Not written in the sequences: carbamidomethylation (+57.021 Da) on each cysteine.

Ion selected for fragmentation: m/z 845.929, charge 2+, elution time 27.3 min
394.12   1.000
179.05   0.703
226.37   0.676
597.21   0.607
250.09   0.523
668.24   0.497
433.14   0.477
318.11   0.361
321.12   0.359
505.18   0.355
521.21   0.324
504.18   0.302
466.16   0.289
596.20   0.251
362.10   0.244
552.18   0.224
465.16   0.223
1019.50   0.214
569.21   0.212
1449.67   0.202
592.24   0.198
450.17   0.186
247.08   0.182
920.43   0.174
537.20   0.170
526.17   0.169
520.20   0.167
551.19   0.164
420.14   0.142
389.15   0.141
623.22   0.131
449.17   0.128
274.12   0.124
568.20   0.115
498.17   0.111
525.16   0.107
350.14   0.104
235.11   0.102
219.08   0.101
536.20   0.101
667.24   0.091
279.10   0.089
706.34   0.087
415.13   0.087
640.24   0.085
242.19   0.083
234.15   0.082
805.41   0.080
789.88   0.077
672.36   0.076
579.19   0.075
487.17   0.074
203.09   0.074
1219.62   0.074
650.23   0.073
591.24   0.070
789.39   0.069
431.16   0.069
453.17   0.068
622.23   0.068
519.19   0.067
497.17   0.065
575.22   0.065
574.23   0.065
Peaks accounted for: y2 +SK 234.15, y6 706.34, y7 +V 805.41, y8 +D 920.43, y9 +V 1019.50, y11 +SI 1219.62, y13 +DD 1449.67, y14²⁺ +K 789.39, b2 +LK 242.19, b6 672.36, y14²⁺+i 789.88
Plausible peptides:
1. LKDDSIVDVQNTESK 90%
Matched intensity: 10% | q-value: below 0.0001 | From protein: SUN domain-containing ossification factor (SUCO, Q9UBS9) | Protein's organism: Homo sapiens | Stretches of unproven order: S5-I6, Q10-E13, S14-K15

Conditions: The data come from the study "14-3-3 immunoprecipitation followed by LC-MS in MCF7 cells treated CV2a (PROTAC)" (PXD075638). Sample organism: Homo sapiens. Proteolysis was carried out with trypsin. Instrument: Orbitrap Exploris 480, HCD.